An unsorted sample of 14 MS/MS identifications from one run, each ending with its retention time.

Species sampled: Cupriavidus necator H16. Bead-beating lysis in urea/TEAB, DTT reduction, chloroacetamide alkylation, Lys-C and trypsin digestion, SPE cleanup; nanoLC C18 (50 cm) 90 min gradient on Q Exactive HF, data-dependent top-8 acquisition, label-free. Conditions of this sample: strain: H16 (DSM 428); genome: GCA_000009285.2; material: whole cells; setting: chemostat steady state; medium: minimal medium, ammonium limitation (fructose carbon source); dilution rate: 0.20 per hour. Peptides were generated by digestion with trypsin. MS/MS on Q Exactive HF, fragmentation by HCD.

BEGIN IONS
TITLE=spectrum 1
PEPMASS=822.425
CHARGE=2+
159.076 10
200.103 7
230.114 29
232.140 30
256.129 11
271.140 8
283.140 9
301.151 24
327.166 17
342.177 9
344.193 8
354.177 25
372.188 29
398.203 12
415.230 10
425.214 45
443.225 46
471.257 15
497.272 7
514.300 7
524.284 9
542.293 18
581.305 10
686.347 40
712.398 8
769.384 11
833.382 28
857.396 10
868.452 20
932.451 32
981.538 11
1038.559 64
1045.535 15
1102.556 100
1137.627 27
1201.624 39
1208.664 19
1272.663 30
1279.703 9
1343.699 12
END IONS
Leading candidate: TGAAAAVGLVM(ox)PELDGR
ID confidence: 99%
Peaks accounted for: 159.076 -> b2; 200.103 -> internal GAA; 230.114 -> b3; 232.140 -> y2; 271.140 -> internal GAAA; 283.140 -> b4-18; 301.151 -> b4; 344.193 -> a5; 354.177 -> b5-18; 372.188 -> b5; 415.230 -> a6; 425.214 -> b6-18; 443.225 -> b6; 514.300 -> a7; 524.284 -> b7-18; 542.293 -> b7; 581.305 -> b8-18; 686.347 -> y6; 712.398 -> b9; 769.384 -> y7-64; 833.382 -> y7; 868.452 -> y8-64; 932.451 -> y8; 981.538 -> y9-64; 1038.559 -> y10-64; 1045.535 -> y9; 1102.556 -> y10; 1137.627 -> y11-64; 1201.624 -> y11; 1208.664 -> y12-64; 1272.663 -> y12; 1279.703 -> y13-64; 1343.699 -> y13
Recorded at 44.2 min

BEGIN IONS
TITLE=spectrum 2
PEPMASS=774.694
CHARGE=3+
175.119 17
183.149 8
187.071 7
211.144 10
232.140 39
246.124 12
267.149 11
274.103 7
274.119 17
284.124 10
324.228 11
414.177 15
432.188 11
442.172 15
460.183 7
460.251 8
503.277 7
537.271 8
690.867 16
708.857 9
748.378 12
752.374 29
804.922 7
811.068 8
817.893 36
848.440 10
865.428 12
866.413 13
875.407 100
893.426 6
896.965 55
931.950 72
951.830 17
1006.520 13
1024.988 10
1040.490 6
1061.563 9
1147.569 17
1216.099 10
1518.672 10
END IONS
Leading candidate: ADSWIDMSTLEGAVRDDLDGR
ID confidence: 99%
Peaks accounted for: 175.119 -> y1; 187.071 -> b2; 232.140 -> y2; 246.124 -> internal SW-28; 274.103 -> b3; 274.119 -> internal SW; 432.188 -> a4; 442.172 -> b4-18; 460.183 -> b4; 460.251 -> y4; 537.271 -> y10^2; 708.857 -> y13^2; 752.374 -> y14^2; 817.893 -> y15^2; 875.407 -> y16^2; 931.950 -> y17^2; 1024.988 -> y18^2
Recorded at 60.6 min

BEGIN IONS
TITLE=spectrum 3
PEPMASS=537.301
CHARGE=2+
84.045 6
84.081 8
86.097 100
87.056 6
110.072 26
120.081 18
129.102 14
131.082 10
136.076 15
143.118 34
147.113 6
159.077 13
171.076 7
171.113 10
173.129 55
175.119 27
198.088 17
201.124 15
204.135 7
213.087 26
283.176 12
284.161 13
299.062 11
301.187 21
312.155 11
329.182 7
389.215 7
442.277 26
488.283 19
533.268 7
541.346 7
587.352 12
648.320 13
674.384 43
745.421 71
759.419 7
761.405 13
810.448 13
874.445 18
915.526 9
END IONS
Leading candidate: GTGIASVVVDR
ID confidence: 99%
Peaks accounted for: 86.097 -> Imm-L/I; 131.082 -> a2; 143.118 -> internal GI-28; 159.077 -> b2; 171.113 -> internal GI; 175.119 -> y1; 198.088 -> b3-18; 301.187 -> a4; 329.182 -> b4; 389.215 -> y3; 488.283 -> y4; 587.352 -> y5; 674.384 -> y6; 745.421 -> y7; 915.526 -> y9
Recorded at 34.8 min

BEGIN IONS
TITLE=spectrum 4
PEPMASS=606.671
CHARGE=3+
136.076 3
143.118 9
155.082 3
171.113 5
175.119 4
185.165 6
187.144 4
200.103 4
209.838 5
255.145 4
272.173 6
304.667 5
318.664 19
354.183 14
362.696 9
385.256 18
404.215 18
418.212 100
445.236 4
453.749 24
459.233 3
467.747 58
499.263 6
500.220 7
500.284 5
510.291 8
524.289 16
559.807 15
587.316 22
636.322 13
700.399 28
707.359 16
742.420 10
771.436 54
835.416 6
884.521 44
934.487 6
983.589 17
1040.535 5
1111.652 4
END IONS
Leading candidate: NRVEHAQVIALSDIPR
ID confidence: 99%
Peaks accounted for: 175.119 -> y1; 200.103 -> internal AQ; 255.145 -> y2-17; 272.173 -> y2; 318.664 -> b5^2; 354.183 -> b6^2; 385.256 -> y3; 418.212 -> b7^2; 459.233 -> b8-17^2; 467.747 -> b8^2; 499.263 -> b4; 500.284 -> y4; 524.289 -> b9^2; 559.807 -> b10^2; 587.316 -> y5; 636.322 -> b5; 700.399 -> y6; 707.359 -> b6; 771.436 -> y7; 835.416 -> b7; 884.521 -> y8; 934.487 -> b8; 983.589 -> y9; 1111.652 -> y10
Recorded at 33.3 min

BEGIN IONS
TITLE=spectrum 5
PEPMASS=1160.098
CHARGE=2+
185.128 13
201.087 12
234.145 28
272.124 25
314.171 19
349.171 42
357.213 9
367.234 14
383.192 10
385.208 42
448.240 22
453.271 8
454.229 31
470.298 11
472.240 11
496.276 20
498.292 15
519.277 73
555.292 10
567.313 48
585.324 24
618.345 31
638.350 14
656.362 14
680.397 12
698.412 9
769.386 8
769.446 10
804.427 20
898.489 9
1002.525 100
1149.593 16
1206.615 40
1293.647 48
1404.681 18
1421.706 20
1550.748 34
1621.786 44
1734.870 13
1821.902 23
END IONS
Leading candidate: IAEALSLAEQSGFPTWVAVDSK
ID confidence: 99%
Peaks accounted for: 185.128 -> b2; 201.087 -> internal AE; 234.145 -> y2; 272.124 -> internal AEA; 314.171 -> b3; 349.171 -> y3; 357.213 -> a4; 385.208 -> b4; 448.240 -> y4; 470.298 -> a5; 498.292 -> b5; 519.277 -> y5; 555.292 -> internal PTWVA; 567.313 -> b6-18; 585.324 -> b6; 618.345 -> y6; 680.397 -> b7-18; 698.412 -> b7; 769.446 -> b8; 804.427 -> y7; 898.489 -> b9; 1002.525 -> y9; 1149.593 -> y10; 1206.615 -> y11; 1293.647 -> y12; 1404.681 -> y13-17; 1421.706 -> y13; 1550.748 -> y14; 1621.786 -> y15; 1734.870 -> y16; 1821.902 -> y17
Recorded at 61.4 min

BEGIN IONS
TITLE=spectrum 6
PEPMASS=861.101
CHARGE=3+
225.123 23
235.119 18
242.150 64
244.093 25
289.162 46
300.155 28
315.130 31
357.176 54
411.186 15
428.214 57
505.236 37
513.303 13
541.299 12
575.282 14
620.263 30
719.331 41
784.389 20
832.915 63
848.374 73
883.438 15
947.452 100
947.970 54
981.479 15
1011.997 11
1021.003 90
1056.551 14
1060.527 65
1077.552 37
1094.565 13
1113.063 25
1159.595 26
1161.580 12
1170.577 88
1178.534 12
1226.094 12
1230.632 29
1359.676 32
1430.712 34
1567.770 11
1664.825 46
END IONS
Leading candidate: IQDALFGATPHAEAVLVEVDTDGGR
ID confidence: 99%
Peaks accounted for: 225.123 -> b2-17; 235.119 -> internal PH; 242.150 -> b2; 244.093 -> internal QD; 289.162 -> y3; 300.155 -> internal DAL; 315.130 -> internal QDA; 357.176 -> b3; 411.186 -> b4-17; 428.214 -> b4; 505.236 -> y5; 513.303 -> a5; 541.299 -> b5; 620.263 -> y6; 719.331 -> y7; 784.389 -> y15^2; 832.915 -> y16^2; 848.374 -> y8; 883.438 -> y17^2; 1011.997 -> y20-18^2; 1021.003 -> y20^2; 1060.527 -> y10; 1077.552 -> y21^2; 1113.063 -> y22^2; 1159.595 -> y11; 1161.580 -> y23-18^2; 1170.577 -> y23^2; 1226.094 -> y24-17^2; 1230.632 -> y12; 1359.676 -> y13; 1430.712 -> y14; 1567.770 -> y15; 1664.825 -> y16
Recorded at 51.5 min

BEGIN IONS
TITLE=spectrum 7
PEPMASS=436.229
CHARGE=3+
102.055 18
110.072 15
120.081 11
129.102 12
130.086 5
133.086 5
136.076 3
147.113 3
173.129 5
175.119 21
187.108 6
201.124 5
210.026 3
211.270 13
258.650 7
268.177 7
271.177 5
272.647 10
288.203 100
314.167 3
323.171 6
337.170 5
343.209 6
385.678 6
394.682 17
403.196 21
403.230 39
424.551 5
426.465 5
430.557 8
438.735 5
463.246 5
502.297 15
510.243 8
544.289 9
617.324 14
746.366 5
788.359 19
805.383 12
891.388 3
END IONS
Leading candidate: KRFEEDVDIR
ID confidence: 99%
Peaks accounted for: 102.055 -> Imm-E; 120.081 -> Imm-F; 175.119 -> y1; 268.177 -> b2-17; 271.177 -> y2-17; 272.647 -> b4-17^2; 288.203 -> y2; 337.170 -> b5-17^2; 394.682 -> b6-17^2; 403.196 -> b6^2; 403.230 -> y3; 430.557 -> precursor-17^3; 502.297 -> y4; 510.243 -> b8^2; 544.289 -> b4-17; 617.324 -> y5; 746.366 -> y6; 788.359 -> b6-17; 805.383 -> b6
Recorded at 21.5 min

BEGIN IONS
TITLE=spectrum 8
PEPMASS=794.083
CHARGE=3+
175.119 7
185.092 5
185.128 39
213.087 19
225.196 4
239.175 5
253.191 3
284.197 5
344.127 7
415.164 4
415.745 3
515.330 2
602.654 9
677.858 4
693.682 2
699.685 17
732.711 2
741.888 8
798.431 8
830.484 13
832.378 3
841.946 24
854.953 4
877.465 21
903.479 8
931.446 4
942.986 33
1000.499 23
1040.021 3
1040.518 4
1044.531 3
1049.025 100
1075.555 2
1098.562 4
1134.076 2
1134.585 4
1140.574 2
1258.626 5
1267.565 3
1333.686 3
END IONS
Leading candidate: LAVPDMASLQYVFDAVSEIRR
ID confidence: 99%
Peaks accounted for: 175.119 -> y1; 185.092 -> internal PD-28; 185.128 -> b2; 213.087 -> internal PD; 284.197 -> b3; 344.127 -> internal PDM; 415.164 -> internal PDMA; 415.745 -> y7^2; 677.858 -> y11^2; 699.685 -> y18^3; 732.711 -> y19^3; 741.888 -> y12^2; 798.431 -> y13^2; 830.484 -> y7; 841.946 -> y14^2; 877.465 -> y15^2; 942.986 -> y16^2; 1000.499 -> y17^2; 1040.021 -> y18-18^2; 1040.518 -> y18-17^2; 1049.025 -> y18^2; 1075.555 -> y9-17; 1098.562 -> y19^2; 1134.076 -> y20^2; 1134.585 -> y20^2 13C
Recorded at 70.8 min

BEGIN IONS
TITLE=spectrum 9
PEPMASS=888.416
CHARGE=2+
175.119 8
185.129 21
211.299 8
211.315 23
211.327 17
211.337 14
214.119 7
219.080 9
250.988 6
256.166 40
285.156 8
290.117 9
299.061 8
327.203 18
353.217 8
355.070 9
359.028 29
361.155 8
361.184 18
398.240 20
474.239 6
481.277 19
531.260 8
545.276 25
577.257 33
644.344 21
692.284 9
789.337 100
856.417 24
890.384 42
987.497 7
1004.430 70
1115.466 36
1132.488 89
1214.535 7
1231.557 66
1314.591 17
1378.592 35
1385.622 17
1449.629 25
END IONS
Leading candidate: LAAAAM(ox)VQNTPDSEGER
ID confidence: 99%
Peaks accounted for: 175.119 -> y1; 185.129 -> b2; 214.119 -> internal AAA; 219.080 -> internal AM(ox); 256.166 -> b3; 285.156 -> internal AAAA; 290.117 -> internal AAM(ox); 327.203 -> b4; 361.155 -> internal AAAM(ox); 361.184 -> y3; 398.240 -> b5; 481.277 -> b6-64; 545.276 -> b6; 577.257 -> y5; 644.344 -> b7; 692.284 -> y6; 789.337 -> y7; 856.417 -> precursor-64^2; 890.384 -> y8; 987.497 -> b10; 1004.430 -> y9; 1115.466 -> y10-17; 1132.488 -> y10; 1214.535 -> y11-17; 1231.557 -> y11; 1314.591 -> y12-64; 1378.592 -> y12; 1385.622 -> y13-64; 1449.629 -> y13
Recorded at 23.9 min

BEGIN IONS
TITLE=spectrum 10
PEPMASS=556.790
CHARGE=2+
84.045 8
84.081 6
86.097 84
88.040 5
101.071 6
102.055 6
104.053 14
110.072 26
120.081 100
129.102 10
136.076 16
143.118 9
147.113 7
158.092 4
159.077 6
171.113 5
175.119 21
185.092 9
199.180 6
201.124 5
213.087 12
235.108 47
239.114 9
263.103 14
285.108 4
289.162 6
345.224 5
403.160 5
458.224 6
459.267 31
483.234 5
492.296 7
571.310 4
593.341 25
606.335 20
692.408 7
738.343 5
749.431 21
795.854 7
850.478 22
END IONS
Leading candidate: DFTGVTFAVR
ID confidence: 99%
Peaks accounted for: 88.040 -> a1; 120.081 -> Imm-F; 143.118 -> internal AV-28; 158.092 -> y1-17; 159.077 -> internal TG; 171.113 -> internal AV; 175.119 -> y1; 201.124 -> internal VT; 235.108 -> a2; 263.103 -> b2; 345.224 -> y3; 403.160 -> b4-18; 492.296 -> y4; 593.341 -> y5; 692.408 -> y6; 749.431 -> y7; 850.478 -> y8
Recorded at 48.6 min

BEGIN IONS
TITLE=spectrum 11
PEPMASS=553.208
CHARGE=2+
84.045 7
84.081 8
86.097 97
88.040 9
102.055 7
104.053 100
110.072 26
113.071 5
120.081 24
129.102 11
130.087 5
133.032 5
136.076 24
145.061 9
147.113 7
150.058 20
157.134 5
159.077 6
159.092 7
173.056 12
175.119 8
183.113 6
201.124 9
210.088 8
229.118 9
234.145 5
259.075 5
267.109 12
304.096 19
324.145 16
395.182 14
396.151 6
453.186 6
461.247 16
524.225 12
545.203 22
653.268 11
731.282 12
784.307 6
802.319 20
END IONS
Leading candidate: DGMAWHEEM
ID confidence: 99%
Peaks accounted for: 84.045 -> Imm-E-18; 88.040 -> a1; 102.055 -> Imm-E; 104.053 -> Imm-M; 110.072 -> Imm-H; 145.061 -> a2; 150.058 -> y1; 159.092 -> Imm-W; 173.056 -> b2; 267.109 -> internal HE; 304.096 -> b3; 324.145 -> internal WH; 395.182 -> internal AWH; 396.151 -> internal HEE; 453.186 -> internal WHE; 524.225 -> internal AWHE; 545.203 -> y4; 731.282 -> y5; 784.307 -> y6-18; 802.319 -> y6
Recorded at 39.3 min

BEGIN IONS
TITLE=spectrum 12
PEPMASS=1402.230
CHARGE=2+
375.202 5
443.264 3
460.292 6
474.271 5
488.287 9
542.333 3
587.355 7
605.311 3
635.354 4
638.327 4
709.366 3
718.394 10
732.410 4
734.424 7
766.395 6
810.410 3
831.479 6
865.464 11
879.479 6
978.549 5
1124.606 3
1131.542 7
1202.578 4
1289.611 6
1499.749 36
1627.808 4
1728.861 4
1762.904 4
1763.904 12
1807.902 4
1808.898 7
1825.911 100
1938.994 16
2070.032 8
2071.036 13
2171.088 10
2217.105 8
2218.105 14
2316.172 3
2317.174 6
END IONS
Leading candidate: LFAGVVFMLPTQPLSAGTYTATFSGAR
ID confidence: 99%
Peaks accounted for: 375.202 -> internal FAGV; 460.292 -> a5; 488.287 -> b5; 587.355 -> b6; 638.327 -> y6; 709.366 -> y7; 734.424 -> b7; 810.410 -> y8; 865.464 -> b8; 978.549 -> b9; 1131.542 -> y11; 1202.578 -> y12; 1289.611 -> y13; 1499.749 -> y15; 1627.808 -> y16; 1728.861 -> y17; 1807.902 -> y18-18; 1808.898 -> y18-17; 1825.911 -> y18; 1938.994 -> y19; 2070.032 -> y20; 2071.036 -> y20 13C; 2217.105 -> y21; 2218.105 -> y21 13C; 2316.172 -> y22; 2317.174 -> y22 13C
Recorded at 71.5 min

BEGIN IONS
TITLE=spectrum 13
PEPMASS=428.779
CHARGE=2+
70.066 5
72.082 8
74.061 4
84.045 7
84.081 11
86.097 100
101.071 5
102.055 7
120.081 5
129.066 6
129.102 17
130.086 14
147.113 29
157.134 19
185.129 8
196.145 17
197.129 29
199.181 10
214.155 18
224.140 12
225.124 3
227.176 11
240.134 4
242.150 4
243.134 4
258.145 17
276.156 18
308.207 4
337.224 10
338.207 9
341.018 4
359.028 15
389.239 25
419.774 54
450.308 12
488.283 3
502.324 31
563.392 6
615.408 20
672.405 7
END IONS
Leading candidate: QIILLEK
ID confidence: 99%
Peaks accounted for: 84.045 -> Imm-E-18; 84.081 -> Imm-K-17; 86.097 -> Imm-L/I; 101.071 -> a1; 102.055 -> Imm-E; 129.102 -> y1-18; 130.086 -> y1-17; 147.113 -> y1; 199.181 -> internal II-28; 214.155 -> a2; 224.140 -> b2-18; 225.124 -> b2-17; 227.176 -> internal II; 242.150 -> b2; 243.134 -> internal LE; 258.145 -> y2-18; 276.156 -> y2; 308.207 -> y5^2; 337.224 -> b3-18; 338.207 -> b3-17; 389.239 -> y3; 419.774 -> precursor-18^2; 450.308 -> b4-18; 502.324 -> y4; 563.392 -> b5-18; 615.408 -> y5
Recorded at 38.6 min

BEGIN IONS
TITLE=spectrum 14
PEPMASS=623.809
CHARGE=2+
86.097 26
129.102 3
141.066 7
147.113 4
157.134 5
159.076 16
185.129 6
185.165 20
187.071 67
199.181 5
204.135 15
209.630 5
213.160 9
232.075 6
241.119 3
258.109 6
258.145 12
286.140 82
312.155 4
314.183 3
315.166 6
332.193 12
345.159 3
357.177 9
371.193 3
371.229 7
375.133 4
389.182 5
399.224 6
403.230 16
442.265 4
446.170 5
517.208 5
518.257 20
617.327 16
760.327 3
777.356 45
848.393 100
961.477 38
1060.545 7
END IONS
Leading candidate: GEVIAC(cam)VDAQGK
ID confidence: 99%
Peaks accounted for: 86.097 -> Imm-L/I; 129.102 -> y1-18; 147.113 -> y1; 157.134 -> internal IA-28; 159.076 -> a2; 185.129 -> internal IA; 185.165 -> internal VI-28; 187.071 -> b2; 204.135 -> y2; 213.160 -> internal VI; 232.075 -> internal AC(cam); 258.145 -> a3; 286.140 -> b3; 314.183 -> y3-18; 315.166 -> y3-17; 332.193 -> y3; 345.159 -> internal IAC(cam); 371.229 -> a4; 375.133 -> internal C(cam)VD; 389.182 -> y7^2; 399.224 -> b4; 403.230 -> y4; 446.170 -> internal AC(cam)VD; 518.257 -> y5; 617.327 -> y6; 760.327 -> y7-17; 777.356 -> y7; 848.393 -> y8; 961.477 -> y9; 1060.545 -> y10
Recorded at 27.4 min